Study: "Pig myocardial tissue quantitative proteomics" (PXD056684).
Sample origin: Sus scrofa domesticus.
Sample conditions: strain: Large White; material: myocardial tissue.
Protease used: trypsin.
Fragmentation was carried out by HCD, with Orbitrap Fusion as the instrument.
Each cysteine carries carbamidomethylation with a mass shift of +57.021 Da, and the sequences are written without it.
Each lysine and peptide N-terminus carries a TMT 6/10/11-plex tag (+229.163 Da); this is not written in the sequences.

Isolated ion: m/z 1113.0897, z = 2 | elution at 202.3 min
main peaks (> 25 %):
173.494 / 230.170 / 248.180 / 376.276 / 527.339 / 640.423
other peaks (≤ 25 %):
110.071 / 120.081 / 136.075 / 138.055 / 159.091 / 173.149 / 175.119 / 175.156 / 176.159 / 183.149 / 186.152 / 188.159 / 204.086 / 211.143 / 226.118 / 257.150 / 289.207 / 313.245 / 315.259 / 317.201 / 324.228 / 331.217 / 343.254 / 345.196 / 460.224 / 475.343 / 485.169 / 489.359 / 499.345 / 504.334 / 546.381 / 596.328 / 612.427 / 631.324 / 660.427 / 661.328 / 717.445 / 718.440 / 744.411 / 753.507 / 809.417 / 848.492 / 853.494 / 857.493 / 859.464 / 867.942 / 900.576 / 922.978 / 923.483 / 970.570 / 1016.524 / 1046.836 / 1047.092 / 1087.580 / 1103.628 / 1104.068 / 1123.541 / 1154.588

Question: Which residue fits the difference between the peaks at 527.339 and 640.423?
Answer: The gap comes to 113.084. The residue that fits is leucine or isoleucine (L/I), residue mass 113.084.

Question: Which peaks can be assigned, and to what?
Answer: 120.081 imm(F), 230.170 cleaved tag, 289.207 a1+, 317.201 b1+, 324.228 int. PLI, 376.276 y1+, 475.343 y2+, 499.345 a3+, 527.339 b3+, 546.381 y3+, 612.427 a4+, 640.423 b4+, 660.427 y4+, 717.445 y5+, 753.507 b5+, 848.492 y6+, 900.576 b6+, 1123.541 y8+

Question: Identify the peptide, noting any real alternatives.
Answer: SPLIIFSDCDMGNAVK (confidence 99%)

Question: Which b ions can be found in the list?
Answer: b1, b3, b4, b5 and b6.

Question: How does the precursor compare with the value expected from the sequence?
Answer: Theory gives m/z 1113.0892; the error is then +0.5 ppm.